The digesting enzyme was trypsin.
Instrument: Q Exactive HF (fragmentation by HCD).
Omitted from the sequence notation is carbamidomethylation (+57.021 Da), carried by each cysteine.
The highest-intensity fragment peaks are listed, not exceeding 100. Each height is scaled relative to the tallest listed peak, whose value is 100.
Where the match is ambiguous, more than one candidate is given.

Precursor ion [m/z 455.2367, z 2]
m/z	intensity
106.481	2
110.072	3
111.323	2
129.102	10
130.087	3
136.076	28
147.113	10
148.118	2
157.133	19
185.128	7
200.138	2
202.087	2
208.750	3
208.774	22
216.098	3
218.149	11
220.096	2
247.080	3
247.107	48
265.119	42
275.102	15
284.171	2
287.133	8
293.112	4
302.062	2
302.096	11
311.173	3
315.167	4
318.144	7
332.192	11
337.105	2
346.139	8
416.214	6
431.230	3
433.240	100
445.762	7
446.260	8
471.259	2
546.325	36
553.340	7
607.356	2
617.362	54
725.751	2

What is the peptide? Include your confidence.
* EYAITNAK (99%)

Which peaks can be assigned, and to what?
129.10 = y1-18 | 130.09 = y1-17 | 136.08 = imm. Y | 147.11 = y1 | 148.12 = y1 iso1 | 157.13 = internal AI-28 | 185.13 = internal AI | 200.14 = y2-18 | 216.10 = internal TN | 218.15 = y2 | 265.12 = a2 | 275.10 = b2-18 | 287.13 = internal TNA | 293.11 = b2 | 315.17 = y3-17 | 332.19 = y3 | 346.14 = b3-18 | 416.21 = y4-17 | 433.24 = y4 | 546.33 = y5 | 617.36 = y6

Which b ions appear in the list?
b2.

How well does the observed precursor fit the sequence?
The error is -1.6 ppm relative to the theoretical m/z of 455.2374.

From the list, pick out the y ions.
y1, y2, y3, y4, y5 and y6.

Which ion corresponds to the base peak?
m/z 433.240, ion y4, the last 4 residues (TNAK), charge 1+.